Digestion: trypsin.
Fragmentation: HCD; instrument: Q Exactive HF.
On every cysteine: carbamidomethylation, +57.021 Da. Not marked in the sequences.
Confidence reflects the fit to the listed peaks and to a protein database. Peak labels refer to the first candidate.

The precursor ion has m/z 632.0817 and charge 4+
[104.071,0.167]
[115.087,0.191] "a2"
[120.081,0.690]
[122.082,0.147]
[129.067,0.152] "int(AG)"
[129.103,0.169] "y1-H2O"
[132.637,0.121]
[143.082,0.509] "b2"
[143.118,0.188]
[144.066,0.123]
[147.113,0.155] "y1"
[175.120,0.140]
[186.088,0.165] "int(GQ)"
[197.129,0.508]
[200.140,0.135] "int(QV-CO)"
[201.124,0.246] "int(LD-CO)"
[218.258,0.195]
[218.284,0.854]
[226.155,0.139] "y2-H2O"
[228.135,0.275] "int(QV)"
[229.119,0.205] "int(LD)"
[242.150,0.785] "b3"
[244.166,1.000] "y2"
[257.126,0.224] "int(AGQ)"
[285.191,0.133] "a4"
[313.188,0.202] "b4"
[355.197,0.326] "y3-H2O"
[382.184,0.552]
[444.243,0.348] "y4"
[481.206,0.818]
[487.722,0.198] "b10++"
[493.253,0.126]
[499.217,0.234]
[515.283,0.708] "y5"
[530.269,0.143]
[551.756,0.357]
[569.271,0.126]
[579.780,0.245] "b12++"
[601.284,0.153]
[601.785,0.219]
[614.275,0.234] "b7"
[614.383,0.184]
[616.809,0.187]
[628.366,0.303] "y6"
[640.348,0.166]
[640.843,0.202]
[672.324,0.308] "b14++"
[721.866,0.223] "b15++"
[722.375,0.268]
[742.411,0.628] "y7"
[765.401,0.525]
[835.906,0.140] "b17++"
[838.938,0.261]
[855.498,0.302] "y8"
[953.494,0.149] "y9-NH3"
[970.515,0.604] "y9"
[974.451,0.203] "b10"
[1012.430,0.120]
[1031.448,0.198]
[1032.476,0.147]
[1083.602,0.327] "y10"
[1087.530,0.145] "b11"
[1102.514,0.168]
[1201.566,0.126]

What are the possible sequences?
AAVAGEDGRM[+15.9949]IAGQVLDINLAAEPK
Match confidence: 0.99

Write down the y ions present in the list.
y1, y2, y4, y5, y6, y7, y8, y9 and y10.